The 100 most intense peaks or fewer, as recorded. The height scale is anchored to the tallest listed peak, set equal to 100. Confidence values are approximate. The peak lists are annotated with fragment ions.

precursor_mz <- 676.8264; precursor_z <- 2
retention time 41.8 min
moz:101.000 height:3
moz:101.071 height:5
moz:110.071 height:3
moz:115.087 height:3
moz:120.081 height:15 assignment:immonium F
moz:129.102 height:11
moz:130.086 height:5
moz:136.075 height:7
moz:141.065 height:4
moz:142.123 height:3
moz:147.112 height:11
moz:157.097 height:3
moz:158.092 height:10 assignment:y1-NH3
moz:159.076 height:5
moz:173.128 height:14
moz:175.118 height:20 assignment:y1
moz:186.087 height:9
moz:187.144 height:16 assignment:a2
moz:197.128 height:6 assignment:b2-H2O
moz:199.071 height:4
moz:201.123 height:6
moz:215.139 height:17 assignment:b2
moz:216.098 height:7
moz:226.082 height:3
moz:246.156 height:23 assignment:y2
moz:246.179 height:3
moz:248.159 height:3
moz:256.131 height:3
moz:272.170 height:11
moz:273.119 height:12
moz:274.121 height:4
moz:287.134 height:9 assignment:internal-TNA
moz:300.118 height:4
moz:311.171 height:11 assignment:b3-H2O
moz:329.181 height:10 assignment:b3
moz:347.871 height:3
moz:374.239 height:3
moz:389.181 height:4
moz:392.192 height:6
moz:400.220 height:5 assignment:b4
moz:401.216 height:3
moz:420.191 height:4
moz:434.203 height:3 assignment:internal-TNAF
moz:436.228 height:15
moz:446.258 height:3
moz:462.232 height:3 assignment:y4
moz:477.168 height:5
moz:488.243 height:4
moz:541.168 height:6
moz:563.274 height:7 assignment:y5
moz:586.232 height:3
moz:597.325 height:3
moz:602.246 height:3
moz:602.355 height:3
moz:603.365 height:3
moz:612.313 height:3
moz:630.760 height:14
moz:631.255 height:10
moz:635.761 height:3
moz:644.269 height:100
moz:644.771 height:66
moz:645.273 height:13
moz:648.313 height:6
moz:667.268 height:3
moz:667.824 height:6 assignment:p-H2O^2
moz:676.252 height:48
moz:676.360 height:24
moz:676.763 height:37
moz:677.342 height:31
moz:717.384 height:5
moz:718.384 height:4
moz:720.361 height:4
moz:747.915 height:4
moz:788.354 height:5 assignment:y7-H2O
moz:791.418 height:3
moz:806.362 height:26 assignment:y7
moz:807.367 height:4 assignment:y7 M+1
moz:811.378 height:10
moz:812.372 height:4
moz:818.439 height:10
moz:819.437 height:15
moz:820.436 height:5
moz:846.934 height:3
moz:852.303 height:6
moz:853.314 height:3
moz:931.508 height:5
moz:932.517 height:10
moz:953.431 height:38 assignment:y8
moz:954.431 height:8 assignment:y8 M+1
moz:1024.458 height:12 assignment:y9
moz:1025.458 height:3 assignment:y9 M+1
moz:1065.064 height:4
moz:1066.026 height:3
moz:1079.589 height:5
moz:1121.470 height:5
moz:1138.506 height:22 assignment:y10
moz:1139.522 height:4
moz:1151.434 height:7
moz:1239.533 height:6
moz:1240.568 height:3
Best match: ITNAFENTTDAR - 0.99
Modifications: none | Elemental formula: C56H89N17O22 | Calculated monoisotopic mass: 1351.6368 Da | Precursor mass error: +1.1 ppm | Share of listed intensity explained: 29% | Observed mass: 1351.638 Da | Order not shown by the fragments: I1-T2, E6-N7, T9-D10

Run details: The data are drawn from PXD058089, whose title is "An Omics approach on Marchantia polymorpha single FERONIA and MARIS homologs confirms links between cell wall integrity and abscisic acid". The analysed material came from Marchantia polymorpha. The study compares Marchantia polymorpha knock-down mutants of the FERONIA homolog (Mpfer-1) and the MARIS homolog (Mpmri-1) with wild-type Tak-1 and Tak-2 by transcriptomics and proteomics. It asks how these cell wall integrity components regulate defense and abscisic acid responses. Sample details: run type: fraction series; material: thallus with rhizoids; pooled conditions: Tak-1, Tak-2, Mpfer-1, Mpmri-1; extract: strong cation exchange fractionation; fraction: SCX fraction 5. Proteins were subjected to digestion with trypsin. The spectra come from Q Exactive Plus, and fragmentation was by HCD.